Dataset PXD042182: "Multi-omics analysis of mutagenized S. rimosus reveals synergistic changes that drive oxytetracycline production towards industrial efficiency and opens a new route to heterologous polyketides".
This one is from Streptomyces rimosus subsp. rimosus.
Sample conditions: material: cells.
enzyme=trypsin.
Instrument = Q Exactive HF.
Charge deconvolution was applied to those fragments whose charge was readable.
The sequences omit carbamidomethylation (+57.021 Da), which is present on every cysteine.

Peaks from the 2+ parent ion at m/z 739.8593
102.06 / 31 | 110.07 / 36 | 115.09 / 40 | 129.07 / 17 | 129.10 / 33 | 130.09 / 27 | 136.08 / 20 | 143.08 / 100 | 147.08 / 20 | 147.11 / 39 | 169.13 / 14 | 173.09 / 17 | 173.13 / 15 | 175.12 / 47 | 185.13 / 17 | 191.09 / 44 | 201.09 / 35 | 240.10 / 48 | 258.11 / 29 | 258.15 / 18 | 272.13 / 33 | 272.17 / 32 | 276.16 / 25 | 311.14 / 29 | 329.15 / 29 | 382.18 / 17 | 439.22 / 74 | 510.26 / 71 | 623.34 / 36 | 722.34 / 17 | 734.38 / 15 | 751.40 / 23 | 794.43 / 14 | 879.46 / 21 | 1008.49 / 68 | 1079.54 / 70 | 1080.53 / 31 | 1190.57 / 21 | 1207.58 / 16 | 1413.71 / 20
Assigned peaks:
| m/z | ion |
|---|---|
| 143.08 | b2+ |
| 439.22 | y3+ |
| 510.26 | y4+ |
| 1079.54 | y9+ |
| 1008.49 | y8+ |
| 240.10 | int EQ-H2O |
| 115.09 | a2+ |
| 147.11 | y1+ |
| 623.34 | y5+ |
| 201.09 | int AE |
| 272.13 | b3+ |
| 129.10 | y1-H2O+ |
| 102.06 | imm E |
| 258.11 | int EQ |
| 311.14 | int AEQ-H2O |
| 329.15 | int AEQ |
| 130.09 | y1-NH3+ |
| 276.16 | y2+ |
| 751.40 | y6+ |
| 1190.57 | y10-NH3+ |
| 879.46 | y7+ |
| 136.08 | imm Y |
| 258.15 | y2-H2O+ |
| 173.09 | int AE-CO |
| 382.18 | b4-H2O+ |
| 185.13 | int LA |
| 734.38 | y6-NH3+ |
Peptide call: AAEQAEQQLAYEK (very high)
Modified residues: none
Elemental formula: C63H99N17O24
Calculated mass: 1477.7049 Da
Mass error: -0.6 ppm
Explained intensity: 75%
Backbone bonds with an ion: 11 of 12
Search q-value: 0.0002
From protein: Transcriptional regulatory protein EmbR (embR2, A0ABY3YYI7)
Location: 780-792
Organism: Streptomyces rimosus